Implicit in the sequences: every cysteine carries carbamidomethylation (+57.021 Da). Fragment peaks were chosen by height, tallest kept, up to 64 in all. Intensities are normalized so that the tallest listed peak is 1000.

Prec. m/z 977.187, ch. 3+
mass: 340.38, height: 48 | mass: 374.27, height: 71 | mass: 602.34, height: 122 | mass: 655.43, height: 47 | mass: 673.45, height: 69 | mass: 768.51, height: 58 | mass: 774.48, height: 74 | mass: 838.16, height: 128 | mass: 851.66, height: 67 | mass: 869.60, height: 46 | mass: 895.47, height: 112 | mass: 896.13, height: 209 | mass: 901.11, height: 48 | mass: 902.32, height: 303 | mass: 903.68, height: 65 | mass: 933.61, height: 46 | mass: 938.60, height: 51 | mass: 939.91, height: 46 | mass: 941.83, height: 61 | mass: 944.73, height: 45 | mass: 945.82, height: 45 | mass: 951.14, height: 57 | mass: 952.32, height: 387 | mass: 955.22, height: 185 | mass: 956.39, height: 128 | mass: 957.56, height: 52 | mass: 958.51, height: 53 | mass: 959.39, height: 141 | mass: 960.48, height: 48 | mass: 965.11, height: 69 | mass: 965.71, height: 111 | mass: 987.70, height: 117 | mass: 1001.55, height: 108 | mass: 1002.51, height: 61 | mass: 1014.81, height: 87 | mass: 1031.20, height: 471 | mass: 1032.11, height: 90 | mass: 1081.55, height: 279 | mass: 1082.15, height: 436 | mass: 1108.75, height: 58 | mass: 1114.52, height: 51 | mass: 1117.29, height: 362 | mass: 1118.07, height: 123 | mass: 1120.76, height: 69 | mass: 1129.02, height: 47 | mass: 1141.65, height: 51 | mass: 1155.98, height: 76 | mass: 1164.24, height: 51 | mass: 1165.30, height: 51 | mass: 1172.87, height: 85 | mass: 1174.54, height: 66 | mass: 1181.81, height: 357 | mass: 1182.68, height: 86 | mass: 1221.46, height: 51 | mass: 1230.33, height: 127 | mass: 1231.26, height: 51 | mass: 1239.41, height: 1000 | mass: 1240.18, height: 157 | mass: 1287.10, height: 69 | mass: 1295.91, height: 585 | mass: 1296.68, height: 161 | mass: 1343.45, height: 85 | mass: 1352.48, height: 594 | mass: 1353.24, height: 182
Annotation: 340.38 b3 | 374.27 y3 | 602.34 y5 | 655.43 y6-H2O | 673.45 y6 | 768.51 b7 | 774.48 y7 | 838.16 y15++ | 869.60 b8 | 895.47 y16++ | 902.32 y8 | 938.60 b9-H2O | 952.32 y17++ | 965.11 b18++ | 987.70 y18++ | 1001.55 y9 | 1002.51 y9 isotope | 1014.81 b19++ | 1031.20 y19++ | 1081.55 y20++ | 1114.52 y10 | 1117.29 y21++ | 1129.02 b21++ | 1181.81 y22++ | 1230.33 y23-H2O++ | 1239.41 y23++ | 1295.91 y24++ | 1352.48 y25++
Peptide: ILLLDEATSALDSESEKIVQTALDQAR
Probability correct: 0.99
Alternative assignments: -
Chemical formula: C125H213N33O47
Calculated monoisotopic mass: 2928.5292 Da
Intensity explained: 63%
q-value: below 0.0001
Observed mass: 2928.539 Da
Order not fixed by the main ion series: S13-K17, L23-D24, Q25-R27

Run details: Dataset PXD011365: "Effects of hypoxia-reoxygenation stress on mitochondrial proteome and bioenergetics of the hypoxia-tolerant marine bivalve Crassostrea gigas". Species: Magallana gigas. Experimental condition: material: gill mitochondria; extract: phosphoprotein-enriched mitochondrial proteins. Protease for the digest: trypsin. Fragment tolerance: 0.5 m/z.